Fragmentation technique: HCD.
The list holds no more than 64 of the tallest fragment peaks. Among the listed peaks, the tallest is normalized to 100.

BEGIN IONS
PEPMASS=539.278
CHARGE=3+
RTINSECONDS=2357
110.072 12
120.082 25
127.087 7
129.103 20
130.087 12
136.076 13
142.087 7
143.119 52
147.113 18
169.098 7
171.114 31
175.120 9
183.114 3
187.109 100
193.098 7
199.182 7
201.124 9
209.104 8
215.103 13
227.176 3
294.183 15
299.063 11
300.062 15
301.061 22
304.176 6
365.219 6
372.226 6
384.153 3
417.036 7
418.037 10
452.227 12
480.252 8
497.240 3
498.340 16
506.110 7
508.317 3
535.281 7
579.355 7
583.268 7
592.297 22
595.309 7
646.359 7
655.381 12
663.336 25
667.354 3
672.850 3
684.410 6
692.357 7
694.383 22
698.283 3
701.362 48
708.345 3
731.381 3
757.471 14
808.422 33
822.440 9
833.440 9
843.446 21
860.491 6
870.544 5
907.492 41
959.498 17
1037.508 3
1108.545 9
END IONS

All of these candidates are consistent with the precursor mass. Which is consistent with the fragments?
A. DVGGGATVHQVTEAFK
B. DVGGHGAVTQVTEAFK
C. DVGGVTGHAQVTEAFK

A: DVGGGATVHQVTEAFK.

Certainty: 0.99
Peak assignments:
  110.07 imm H
  120.08 imm F
  129.10 y1-H2O
  130.09 y1-NH3
  147.11 y1
  183.11 y3(2+)
  187.11 a2
  215.10 b2
  294.18 y2
  365.22 y3
  480.25 y8(2+)
  595.31 y5
  672.85 y13(2+)
  692.36 y14-H2O(2+)
  694.38 y6
  701.36 y14(2+)
  822.44 y7
  959.50 y8